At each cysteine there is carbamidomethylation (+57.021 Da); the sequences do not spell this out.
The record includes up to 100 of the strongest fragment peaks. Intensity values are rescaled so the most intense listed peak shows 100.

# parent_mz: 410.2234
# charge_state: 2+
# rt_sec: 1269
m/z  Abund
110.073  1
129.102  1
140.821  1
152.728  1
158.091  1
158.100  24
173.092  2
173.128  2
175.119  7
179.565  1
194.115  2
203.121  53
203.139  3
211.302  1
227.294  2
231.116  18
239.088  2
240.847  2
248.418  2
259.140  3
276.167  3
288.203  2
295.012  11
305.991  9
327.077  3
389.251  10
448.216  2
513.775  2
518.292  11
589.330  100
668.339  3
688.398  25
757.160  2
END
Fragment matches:
175.119: y1 +R
276.167: y2 +T
389.251: y3 +L
518.292: y4 +E
589.330: y5 +A
688.398: y6 +V
231.116: b2 +MV
158.091: y1-NH3
259.140: y2-NH3
203.121: a2
Leading candidate: MVAELTR
Certainty: near certain, 99%
PTMs: none | Calculated mass: 818.4320 Da | Precursor error: +0.3 ppm | Intensity explained: 74% | Backbone bonds with an ion: 6 of 6 | Species: Homo sapiens

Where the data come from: The sample was taken from Homo sapiens. Enzyme used for proteolysis: trypsin. The fragmentation method was HCD.